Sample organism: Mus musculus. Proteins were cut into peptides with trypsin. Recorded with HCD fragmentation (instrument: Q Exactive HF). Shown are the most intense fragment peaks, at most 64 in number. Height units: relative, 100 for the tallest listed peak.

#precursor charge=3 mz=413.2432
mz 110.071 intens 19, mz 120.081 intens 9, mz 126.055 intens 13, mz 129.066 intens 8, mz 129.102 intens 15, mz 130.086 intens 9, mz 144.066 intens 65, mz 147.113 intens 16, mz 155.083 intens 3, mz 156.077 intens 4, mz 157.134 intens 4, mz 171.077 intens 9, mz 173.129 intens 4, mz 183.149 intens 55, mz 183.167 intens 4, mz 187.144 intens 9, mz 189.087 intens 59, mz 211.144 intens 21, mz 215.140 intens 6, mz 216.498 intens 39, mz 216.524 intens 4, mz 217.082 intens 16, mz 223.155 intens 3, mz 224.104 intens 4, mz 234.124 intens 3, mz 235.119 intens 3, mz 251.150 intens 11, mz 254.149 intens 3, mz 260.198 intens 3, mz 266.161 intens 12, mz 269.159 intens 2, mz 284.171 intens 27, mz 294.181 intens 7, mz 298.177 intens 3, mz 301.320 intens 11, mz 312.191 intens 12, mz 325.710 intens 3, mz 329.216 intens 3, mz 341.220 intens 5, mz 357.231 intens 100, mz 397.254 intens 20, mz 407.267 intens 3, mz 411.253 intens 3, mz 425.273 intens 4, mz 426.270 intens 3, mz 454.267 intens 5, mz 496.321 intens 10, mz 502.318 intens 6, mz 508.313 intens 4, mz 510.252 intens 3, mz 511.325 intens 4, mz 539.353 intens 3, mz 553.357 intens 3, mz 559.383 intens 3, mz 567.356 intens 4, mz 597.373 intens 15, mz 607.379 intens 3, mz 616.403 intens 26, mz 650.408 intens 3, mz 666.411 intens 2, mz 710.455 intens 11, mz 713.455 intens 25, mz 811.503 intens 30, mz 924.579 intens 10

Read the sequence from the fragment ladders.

Given a precursor m/z of 413.2432 and a charge of 3+, the neutral mass equals 1236.708 Da.

y ions in order from the C-terminus, measured from water plus a proton (19.018):
y1 147.113: +128.095 = K
y2 284.171: +137.058 = H
y3 397.254: +113.083 = L/I
y4 496.321: +99.067 = V
y5 597.373: +101.052 = T
y6 710.455: +113.082 = L/I
y7 811.503: +101.048 = T
y8 924.579: +113.076 = L/I
Whole peptide (MH+) minus the last y ion: 313.14 = residues not identified by this step

These steps get as far as [313.14 Da]LTLTVLHK, leaving the gaps open. L stands for leucine or isoleucine, which have the same mass.

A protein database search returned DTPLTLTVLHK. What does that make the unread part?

Gap 313.14 -> DTP (313.127)
Calculated mass 1236.708 Da; observed 1236.708 Da.

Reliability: secure, 99%
Peaks accounted for:
mz,ion
110.071,immonium H
129.102,y1-H2O
130.086,y1-NH3
147.113,y1
189.087,a2
217.082,b2
266.161,y2-H2O
284.171,y2
294.181,internal TPL-H2O
312.191,internal TPL
341.220,y9^3
397.254,y3
425.273,internal PLTL
496.321,y4
502.318,y9-H2O^2
510.252,b5-H2O
511.325,y9^2
597.373,y5
710.455,y6
811.503,y7
924.579,y8